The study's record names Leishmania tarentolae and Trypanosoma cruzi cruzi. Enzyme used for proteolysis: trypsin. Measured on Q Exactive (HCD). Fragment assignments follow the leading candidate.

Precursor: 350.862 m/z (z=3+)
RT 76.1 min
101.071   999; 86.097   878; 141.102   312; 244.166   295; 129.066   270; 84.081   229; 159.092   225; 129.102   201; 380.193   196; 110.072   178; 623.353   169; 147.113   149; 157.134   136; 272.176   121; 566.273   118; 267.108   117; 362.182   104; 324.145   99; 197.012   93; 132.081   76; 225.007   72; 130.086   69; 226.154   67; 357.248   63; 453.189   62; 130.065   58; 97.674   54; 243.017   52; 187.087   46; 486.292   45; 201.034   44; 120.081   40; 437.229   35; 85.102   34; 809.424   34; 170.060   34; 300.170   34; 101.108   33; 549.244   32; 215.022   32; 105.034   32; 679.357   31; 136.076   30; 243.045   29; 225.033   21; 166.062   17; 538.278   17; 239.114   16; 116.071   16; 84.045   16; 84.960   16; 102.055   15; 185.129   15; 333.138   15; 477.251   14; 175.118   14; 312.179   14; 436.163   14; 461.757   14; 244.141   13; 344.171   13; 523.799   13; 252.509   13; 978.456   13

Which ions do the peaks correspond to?
imm E-H2O 84.045
imm K-NH3 84.081
imm L/I 86.097
a(2) 101.071
imm K 101.108
imm E 102.055
imm H 110.072
b(2) 129.066
y(1)-H2O 129.102
y(1)-NH3 130.086
y(1) 147.113
int(AL-CO) 157.134
imm W 159.092
int(AL) 185.129
y(2)-H2O 226.154
int(HE-CO) 239.114
y(2) 244.166
int(HE) 267.108
int(LW-CO) 272.176
int(LW) 300.170
y(5)^2 312.179
int(WH) 324.145
y(3) 357.248
int(HEI-H2O) 362.182
int(HEI) 380.193
int(LWH) 437.229
int(WHE) 453.189
y(7)^2 461.757
y(4) 486.292
int(LWHE) 566.273
y(5) 623.353
y(6) 809.424

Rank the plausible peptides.
GALWHEIPK - very high

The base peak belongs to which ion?
The peak at m/z 101.071 is a(2): the first 2 residues (GA), charge 1+, minus CO.

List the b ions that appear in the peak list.
b2.